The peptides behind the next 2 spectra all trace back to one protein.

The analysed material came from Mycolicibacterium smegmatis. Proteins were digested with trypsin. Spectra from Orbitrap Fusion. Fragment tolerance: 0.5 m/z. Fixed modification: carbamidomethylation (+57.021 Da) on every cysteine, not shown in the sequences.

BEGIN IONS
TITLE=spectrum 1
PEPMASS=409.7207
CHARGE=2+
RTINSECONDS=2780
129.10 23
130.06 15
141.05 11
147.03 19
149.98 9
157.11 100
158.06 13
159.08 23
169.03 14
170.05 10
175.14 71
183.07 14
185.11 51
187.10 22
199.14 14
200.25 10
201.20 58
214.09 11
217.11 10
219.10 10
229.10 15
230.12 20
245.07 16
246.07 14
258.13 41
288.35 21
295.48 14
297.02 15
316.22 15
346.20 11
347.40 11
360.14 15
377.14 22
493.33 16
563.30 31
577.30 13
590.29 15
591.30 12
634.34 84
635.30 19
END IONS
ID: ALAWMAR
Estimated confidence: firm
Peaks accounted for:
157.11 a2+
159.08 immonium W
175.14 y1+
185.11 b2+
229.10 y2-NH3+
377.14 y3+
563.30 y4+
634.34 y5+
635.30 y5+ iso1

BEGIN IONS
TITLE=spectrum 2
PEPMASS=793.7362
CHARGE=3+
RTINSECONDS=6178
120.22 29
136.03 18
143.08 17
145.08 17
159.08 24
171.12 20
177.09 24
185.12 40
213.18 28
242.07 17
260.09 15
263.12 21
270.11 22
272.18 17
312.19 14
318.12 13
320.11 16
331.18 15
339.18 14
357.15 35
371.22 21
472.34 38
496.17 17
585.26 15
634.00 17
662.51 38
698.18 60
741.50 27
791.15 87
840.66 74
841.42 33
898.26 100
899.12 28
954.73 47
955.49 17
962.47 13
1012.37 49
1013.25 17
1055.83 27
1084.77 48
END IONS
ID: DPGSDIDVWAGPVTLDELARPR
Estimated confidence: firm
Peaks accounted for:
159.08 immonium W
185.12 a2+
213.18 b2+
242.07 a3+
270.11 b3+
272.18 y2+
339.18 b4-H2O+
357.15 b4+
371.22 y6++
472.34 b5+
585.26 b6+
634.00 y11++
662.51 y12++
698.18 y13++
741.50 y6+
791.15 y14++
840.66 y15++
898.26 y16++
954.73 y17++
1012.37 y18++
1055.83 y19++

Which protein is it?
UDP-N-acetylmuramoyl-tripeptide--D-alanyl-D-alanine ligase (murF, I7FPE5).

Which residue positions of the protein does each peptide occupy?
DPGSDIDVWAGPVTLDELARPR (270-291), ALAWMAR (377-383).

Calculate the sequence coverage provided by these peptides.
covered=29; length=509 residues; coverage=6%